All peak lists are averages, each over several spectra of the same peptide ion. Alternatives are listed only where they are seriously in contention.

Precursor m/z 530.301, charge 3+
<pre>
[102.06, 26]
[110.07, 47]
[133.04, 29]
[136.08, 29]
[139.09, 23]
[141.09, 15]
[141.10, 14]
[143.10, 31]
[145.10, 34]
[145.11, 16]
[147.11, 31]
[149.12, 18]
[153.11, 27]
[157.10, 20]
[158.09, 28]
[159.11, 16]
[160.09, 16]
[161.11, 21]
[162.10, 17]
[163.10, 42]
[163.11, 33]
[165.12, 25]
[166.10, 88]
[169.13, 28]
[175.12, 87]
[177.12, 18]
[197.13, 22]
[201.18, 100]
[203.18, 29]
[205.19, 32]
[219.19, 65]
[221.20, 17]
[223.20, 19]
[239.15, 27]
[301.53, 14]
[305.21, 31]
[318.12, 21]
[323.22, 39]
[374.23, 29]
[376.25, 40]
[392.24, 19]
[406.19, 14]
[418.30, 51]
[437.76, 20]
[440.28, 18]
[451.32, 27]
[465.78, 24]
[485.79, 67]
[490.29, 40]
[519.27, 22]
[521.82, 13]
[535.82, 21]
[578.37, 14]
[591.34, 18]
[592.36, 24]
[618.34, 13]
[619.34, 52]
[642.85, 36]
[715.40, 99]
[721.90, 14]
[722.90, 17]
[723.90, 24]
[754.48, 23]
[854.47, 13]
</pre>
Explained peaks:
715.40 y6
175.12 y1
485.79 y8++
619.34 b3
490.29 b2
376.25 b1
305.21 cleaved tag
133.04 Imm-C(cam)
158.09 y1-NH3
102.06 Imm-E
592.36 b8++
519.27 y4
535.82 b7++
318.12 y2-NH3
437.76 b5++
591.34 a3
406.19 y3
618.34 y5
854.47 y7-NH3
What it could be:
1) (itraq8)-ANEVRPVLAC(cam)R (99%)
PTMs: an iTRAQ 8-plex tag on the N-terminus and carbamidomethylation on C10; Chemical formula: C60[13C]7H117N22[15N]O19S; Calculated monoisotopic mass: 1587.8822 Da; Backbone bonds with an ion: 8 of 10; Order taken from the database: V4-R5, A9-C10

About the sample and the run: The sample was prepared from Escherichia coli. How were the ions fragmented? By HCD.